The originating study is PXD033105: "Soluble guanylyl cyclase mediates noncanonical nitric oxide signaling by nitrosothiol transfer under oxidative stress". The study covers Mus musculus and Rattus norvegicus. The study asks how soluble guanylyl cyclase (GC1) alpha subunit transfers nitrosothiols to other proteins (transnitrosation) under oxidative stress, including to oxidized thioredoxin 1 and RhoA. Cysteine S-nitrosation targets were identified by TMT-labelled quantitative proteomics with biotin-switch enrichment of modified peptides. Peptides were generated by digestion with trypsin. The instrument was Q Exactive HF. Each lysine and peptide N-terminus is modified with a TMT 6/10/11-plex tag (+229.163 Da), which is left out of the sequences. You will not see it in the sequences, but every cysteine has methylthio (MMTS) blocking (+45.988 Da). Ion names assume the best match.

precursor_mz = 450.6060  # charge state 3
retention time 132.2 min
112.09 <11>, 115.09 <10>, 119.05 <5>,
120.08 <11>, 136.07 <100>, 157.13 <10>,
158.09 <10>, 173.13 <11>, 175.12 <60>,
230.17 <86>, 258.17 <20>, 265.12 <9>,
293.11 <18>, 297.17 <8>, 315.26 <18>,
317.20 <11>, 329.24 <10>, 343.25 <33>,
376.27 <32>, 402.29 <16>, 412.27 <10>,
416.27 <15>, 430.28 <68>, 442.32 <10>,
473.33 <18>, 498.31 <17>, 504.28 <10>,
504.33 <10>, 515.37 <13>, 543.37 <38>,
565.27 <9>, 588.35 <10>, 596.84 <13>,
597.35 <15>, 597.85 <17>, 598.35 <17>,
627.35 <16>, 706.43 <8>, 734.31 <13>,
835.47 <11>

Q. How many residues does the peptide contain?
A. The peptide has 9 residues.

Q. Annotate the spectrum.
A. 175.12 (y1+ +R) | 258.17 (y4++ +ALR) | 504.28 (y8++) | 343.25 (b1+ +L) | 430.28 (b2+ +S) | 543.37 (b3+ +I) | 706.43 (b4+ +Y) | 835.47 (b5+ +E) | 588.35 (b8++ +ALR) | 158.09 (y1-NH3+) | 498.31 (y4-NH3+) | 627.35 (y5-NH3+) | 412.27 (b2-H2O+) | 315.26 (a1+) | 402.29 (a2+) | 515.37 (a3+) | 265.12 (internal YE-CO) | 293.11 (internal YE) | 112.09 (Imm-R-NH3) | 136.07 (Imm-Y) | 230.17 (tag ion)

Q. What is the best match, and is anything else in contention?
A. LSIYEALRR (99%)

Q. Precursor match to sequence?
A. Error -5.0 ppm vs. calculated m/z 450.6083.

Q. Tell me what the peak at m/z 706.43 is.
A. m/z 706.43: b4+, the first 4 residues (LSIY), charge 1+.

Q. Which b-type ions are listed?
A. b1, b2, b3, b4, b5 and b8.